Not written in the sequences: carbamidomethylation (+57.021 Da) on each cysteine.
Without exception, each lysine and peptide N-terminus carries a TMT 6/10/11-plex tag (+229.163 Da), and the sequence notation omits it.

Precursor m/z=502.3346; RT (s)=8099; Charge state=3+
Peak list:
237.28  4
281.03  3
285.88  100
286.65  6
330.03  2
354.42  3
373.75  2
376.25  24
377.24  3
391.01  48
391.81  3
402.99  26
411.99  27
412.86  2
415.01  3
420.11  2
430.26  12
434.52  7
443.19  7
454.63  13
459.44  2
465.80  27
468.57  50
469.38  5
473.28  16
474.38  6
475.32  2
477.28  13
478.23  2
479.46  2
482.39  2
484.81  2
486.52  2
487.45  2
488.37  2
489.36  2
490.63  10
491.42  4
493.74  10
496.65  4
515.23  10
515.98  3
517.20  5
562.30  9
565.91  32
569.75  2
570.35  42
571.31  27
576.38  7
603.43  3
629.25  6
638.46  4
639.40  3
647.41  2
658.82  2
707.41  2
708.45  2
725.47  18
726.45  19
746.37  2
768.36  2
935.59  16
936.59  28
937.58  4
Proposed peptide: LVPVSPLPPK
Confidence: 98%
Modifications: only the fixed ones
Chemical formula: C67[13C]8H127N13[15N]2O16
Calculated monoisotopic mass: 1503.9794 Da
Mass error: +1.7 ppm
Explained intensity: 54%
Source protein: Adenylyltransferase and sulfurtransferase MOCS3 (MOCS3, O95396)
Position in protein: 43-52
Organism: Homo sapiens
Order not shown by the fragments: L1-V4
Peak annotations:
237.28,y2^2
285.88,y3^2
376.25,y1
377.24,y1 13C
391.01,y5^2
402.99,b6-H2O^2
411.99,b6^2
468.57,b7^2
473.28,y2
474.38,y2 13C
570.35,y3
638.46,b4
707.41,b5-H2O
725.47,b5
935.59,b7

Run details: Species of origin: Homo sapiens. Conditions of this sample: run type: fraction series; strain: Jurkat; material: cells; health: T-cell acute lymphoblastic leukemia cell line; time: 4 hours; tmt channels: vehicle (DMSO) x3, ALV1 1 µM, ALV2 1 µM; fraction: 4. The protein sample was treated with trypsin for digestion. Instrument: Orbitrap Fusion Lumos, CID. MS2 resolution: low (0.5 m/z tolerance).